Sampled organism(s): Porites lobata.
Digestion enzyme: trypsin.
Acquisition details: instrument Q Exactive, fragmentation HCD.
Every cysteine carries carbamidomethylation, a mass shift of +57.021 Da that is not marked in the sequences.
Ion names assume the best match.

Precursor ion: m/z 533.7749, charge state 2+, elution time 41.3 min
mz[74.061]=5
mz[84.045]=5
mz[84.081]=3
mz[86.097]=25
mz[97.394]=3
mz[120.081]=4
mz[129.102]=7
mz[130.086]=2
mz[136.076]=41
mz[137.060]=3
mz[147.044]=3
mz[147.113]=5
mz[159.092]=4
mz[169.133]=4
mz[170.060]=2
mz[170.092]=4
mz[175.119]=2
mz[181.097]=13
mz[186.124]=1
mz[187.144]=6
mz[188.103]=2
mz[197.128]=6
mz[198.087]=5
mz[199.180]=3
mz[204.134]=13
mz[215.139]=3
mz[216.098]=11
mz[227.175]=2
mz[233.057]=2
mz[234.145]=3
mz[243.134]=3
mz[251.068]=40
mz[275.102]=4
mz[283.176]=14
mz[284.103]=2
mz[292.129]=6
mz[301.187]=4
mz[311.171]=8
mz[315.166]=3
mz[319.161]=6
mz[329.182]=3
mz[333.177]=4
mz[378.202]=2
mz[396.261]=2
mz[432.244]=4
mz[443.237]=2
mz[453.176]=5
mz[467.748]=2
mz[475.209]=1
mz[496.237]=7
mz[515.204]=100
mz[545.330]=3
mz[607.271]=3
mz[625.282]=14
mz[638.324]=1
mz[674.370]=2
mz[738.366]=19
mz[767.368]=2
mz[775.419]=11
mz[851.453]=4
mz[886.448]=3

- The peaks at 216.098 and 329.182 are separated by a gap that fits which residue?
  The residue matching the gap of 113.084 is leucine or isoleucine (L/I), residue mass 113.084.

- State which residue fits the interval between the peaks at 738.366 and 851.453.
  The two peaks differ by 113.087; this matches leucine or isoleucine (L/I), residue mass 113.084.

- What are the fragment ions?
  147.113 -> y1 | 204.134 -> y2 | 333.177 -> y3 | 496.237 -> y4 | 625.282 -> y5 | 738.366 -> y6 | 851.453 -> y7 | 216.098 -> b3 | 329.182 -> b4 | 129.102 -> y1-H2O | 130.086 -> y1-NH3 | 186.124 -> y2-H2O | 315.166 -> y3-H2O | 607.271 -> y5-H2O | 467.748 -> y8-H2O^2 | 198.087 -> b3-H2O | 311.171 -> b4-H2O | 188.103 -> a3 | 301.187 -> a4 | 74.061 -> imm T | 84.045 -> imm E-H2O | 84.081 -> imm K-NH3 | 86.097 -> imm L/I | 136.076 -> imm Y

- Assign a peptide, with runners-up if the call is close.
  * GGTLIEYEGK | 99%

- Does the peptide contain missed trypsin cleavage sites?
  None present.

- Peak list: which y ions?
  y1, y2, y3, y4, y5, y6 and y7.

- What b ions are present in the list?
  b3 and b4.